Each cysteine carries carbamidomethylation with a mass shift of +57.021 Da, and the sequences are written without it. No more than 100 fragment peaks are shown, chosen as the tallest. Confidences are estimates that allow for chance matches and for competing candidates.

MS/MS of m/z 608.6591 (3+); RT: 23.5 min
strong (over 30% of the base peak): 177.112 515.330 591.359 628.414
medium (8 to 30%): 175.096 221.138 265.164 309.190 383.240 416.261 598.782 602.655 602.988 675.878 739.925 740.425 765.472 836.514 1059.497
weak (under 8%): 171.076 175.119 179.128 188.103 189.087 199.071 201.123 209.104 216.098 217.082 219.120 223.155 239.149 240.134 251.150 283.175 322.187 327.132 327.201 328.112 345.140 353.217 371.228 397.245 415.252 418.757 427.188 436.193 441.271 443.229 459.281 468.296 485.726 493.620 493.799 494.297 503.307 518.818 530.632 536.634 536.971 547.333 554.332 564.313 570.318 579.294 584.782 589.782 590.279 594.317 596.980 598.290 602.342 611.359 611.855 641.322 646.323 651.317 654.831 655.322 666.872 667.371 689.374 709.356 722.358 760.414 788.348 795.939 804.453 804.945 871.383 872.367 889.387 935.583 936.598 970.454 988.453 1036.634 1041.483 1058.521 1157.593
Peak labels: y1 175.12, a2 189.09, b2-H2O 199.07, int. TV 201.12, int. AH 209.10, b2 217.08, int. HL-CO 223.16, int. HL 251.15, int. AHL 322.19, b3-H2O 328.11, y7^2+ 383.24, y4 416.26, y8^2+ 418.76, b8-H2O^2+ 436.19, y9^2+ 468.30, b9-H2O^2+ 485.73, y14^3+ 493.62, y5 515.33, y10^2+ 518.82, y15^3+ 536.63, y15^3+ isotope 536.97, y11^2+ 554.33, y16^3+ 570.32, b11-H2O^2+ 589.78, b11-H2O^2+ isotope 590.28, b11^2+ 598.78, y12-H2O^2+ 602.34, precursor-H2O^3+ 602.66, precursor-NH3^3+ 602.99, y12^2+ 611.36, y6 628.41, b12-H2O^2+ 646.32, b12^2+ 655.32, y13-H2O^2+ 666.87, y13-NH3^2+ 667.37, y13^2+ 675.88, y14^2+ 739.93, y14^2+ isotope 740.43, y7 765.47, b7 788.35, y15-NH3^2+ 795.94, y15^2+ 804.45, y8 836.51, b8-H2O 871.38, b8-NH3 872.37, b8 889.39, y9 935.58, b9-H2O 970.45, b9 988.45, y10 1036.63, b10-H2O 1041.48, b10 1059.50
Suggested sequence: N(deam)TEKENATVAHLVGALR
Probability correct: 95%
Could also be: NTEKEN(deam)ATVAHLVGALR (5%)
Localization is not certain.
Calculated monoisotopic mass: 1822.9537 Da
Error: +1.0 ppm
Bond coverage: 14 of 16
Protein match: FAS-associated death domain protein (FADD, Q13158)
Location: 150-166
Measured neutral mass: 1822.955 Da

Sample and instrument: Material from Homo sapiens was analysed. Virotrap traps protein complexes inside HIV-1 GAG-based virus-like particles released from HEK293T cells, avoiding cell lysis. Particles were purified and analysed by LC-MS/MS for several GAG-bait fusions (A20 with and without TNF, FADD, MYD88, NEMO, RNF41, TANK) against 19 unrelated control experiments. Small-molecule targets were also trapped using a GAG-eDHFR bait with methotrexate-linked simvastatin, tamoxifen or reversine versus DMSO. The digest was prepared with trypsin. Method used for fragmentation: HCD.